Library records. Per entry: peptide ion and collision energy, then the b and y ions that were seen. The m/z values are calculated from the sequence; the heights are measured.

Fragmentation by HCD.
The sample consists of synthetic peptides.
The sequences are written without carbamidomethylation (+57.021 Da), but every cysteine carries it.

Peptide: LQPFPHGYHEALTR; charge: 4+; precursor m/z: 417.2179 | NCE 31
175.119 14 y1
242.150 25 b2
276.167 10 y2
361.849 13 y9^3
363.698 19 y6^2
389.251 13 y3
394.200 26 y10^3
443.223 3 y11^3
445.230 2 y7^2
460.288 41 y4
473.741 22 y8^2
475.574 5 y12^3
542.270 100 y9^2
589.330 40 y5
590.797 64 y10^2
664.331 6 y11^2
726.389 19 y6
889.453 15 y7
946.474 68 y8
1083.533 7 y9

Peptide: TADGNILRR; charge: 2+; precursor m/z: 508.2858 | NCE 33
173.092 10 b2
175.119 23 y1
288.119 4 b3
364.730 100 y6^2
422.243 9 y7^2
444.304 3 y3
457.762 6 y8^2
728.453 4 y6
841.453 7 b8
843.480 4 y7

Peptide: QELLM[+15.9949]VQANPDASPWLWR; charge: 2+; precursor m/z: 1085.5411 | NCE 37
175.119 30 y1
258.108 42 b2
361.198 20 y2
371.193 43 b3
474.282 11 y3
484.277 10 b4
631.312 5 b5
660.362 2 y4
730.380 2 b6
757.414 41 y5
844.446 21 y6
915.484 100 y7
1030.510 6 y8
1127.563 80 y9
1241.606 34 y10
1312.643 41 y11
1440.702 30 y12
1539.770 24 y13
1686.806 2 y14

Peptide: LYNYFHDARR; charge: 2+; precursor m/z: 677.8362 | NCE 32
175.119 100 y1
277.155 33 b2
327.675 9 y5^2
331.220 2 y2
391.198 46 b3
401.209 11 y6^2
402.257 61 y3
482.741 20 y7^2
517.284 13 y4
539.763 44 y8^2
554.261 11 b4
590.780 3 b9^2
621.294 39 y9^2
654.343 16 y5
701.329 3 b5
801.411 10 y6
838.388 9 b6
953.415 34 b7
964.475 5 y7
1024.452 4 b8
1078.518 7 y8
1180.553 27 b9

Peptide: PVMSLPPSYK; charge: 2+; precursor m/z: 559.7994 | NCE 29
147.113 20 y1
197.128 68 b2
328.169 10 b3
415.201 7 b4
494.261 9 y4
528.285 6 b5
591.314 100 y5
704.398 9 y6
791.430 30 y7
922.470 97 y8
972.486 3 b9
1021.539 23 y9

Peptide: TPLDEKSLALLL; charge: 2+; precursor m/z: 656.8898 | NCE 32
132.102 22 y1
199.108 27 b2
245.186 92 y2
312.192 18 b3
358.270 3 y3
427.219 20 b4
442.740 7 b8^2
478.258 31 b9^2
534.800 62 b10^2
556.261 25 b5
591.342 18 b11^2
606.366 11 y11^2
684.356 18 b6
771.388 10 b7
884.472 16 b8
886.561 4 y8
955.509 66 b9
1001.588 9 y9
1068.594 100 b10
1114.672 7 y10
1181.678 8 b11

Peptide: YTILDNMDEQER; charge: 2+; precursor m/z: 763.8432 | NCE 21
175.119 6 y1
265.118 29 b2
304.162 8 y2
378.202 27 b3
432.220 6 y3
491.286 21 b4
561.263 11 y4
606.313 18 b5
631.788 65 y10^2
676.290 26 y5
682.312 11 y11^2
807.330 21 y6
851.397 5 b7
921.373 40 y7
966.424 5 b8
1036.400 100 y8
1149.484 92 y9
1262.568 26 y10

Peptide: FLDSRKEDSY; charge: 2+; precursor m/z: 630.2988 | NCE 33
182.081 18 y1
261.160 20 b2
269.113 16 y2
376.187 9 b3
438.732 7 b7^2
442.709 23 y7^2
496.246 30 b8^2
500.223 15 y8^2
539.762 15 b9^2
556.765 30 y9^2
619.320 4 b5
641.278 3 y5
747.415 8 b6
797.379 4 y6
876.457 9 b7
884.411 31 y7
991.484 21 b8
999.438 100 y8
1078.516 4 b9
1112.522 17 y9

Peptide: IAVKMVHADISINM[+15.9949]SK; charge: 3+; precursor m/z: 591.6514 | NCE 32
147.113 17 y1
185.128 100 b2
234.145 20 y2
284.197 8 b3
381.180 13 y3
390.233 41 b7^2
404.715 3 y7^2
412.292 1 b4
425.752 9 b8^2
483.265 89 b9^2
495.223 33 y4
539.807 11 b10^2
543.332 6 b5
566.277 32 y10^2
583.324 16 b11^2
608.307 20 y5
615.811 11 y11^2
639.866 3 b12^2
642.401 15 b6
681.331 32 y12^2
695.339 66 y6
696.887 7 b13^2
745.379 67 y13^2
770.405 2 b14^2
779.460 11 b7
794.913 51 y14^2
808.423 28 y7
813.921 2 b15^2
830.431 41 y15^2
923.450 35 y8
965.524 9 b9
994.487 33 y9
1131.546 19 y10
1165.640 2 b11
1230.615 5 y11
1361.655 3 y12

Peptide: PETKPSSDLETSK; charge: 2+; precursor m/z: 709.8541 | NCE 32
147.113 24 y1
227.103 35 b2
234.145 36 y2
328.150 32 b3
335.193 32 y3
456.245 26 b4
464.235 12 y4
482.235 12 y9^2
577.319 29 y5
636.801 21 b12^2
692.346 24 y6
779.378 8 y7
842.389 23 b8
955.473 10 b9
963.463 100 y9
1084.516 25 b10
1185.563 16 b11
1272.595 10 b12

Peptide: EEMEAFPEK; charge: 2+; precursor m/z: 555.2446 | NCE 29
147.113 10 y1
259.092 19 b2
276.155 6 y2
373.208 100 y3
390.133 1 b3
426.202 9 y7^2
520.277 34 y4
590.213 1 b5
591.314 45 y5
720.356 42 y6
851.397 37 y7
980.439 3 y8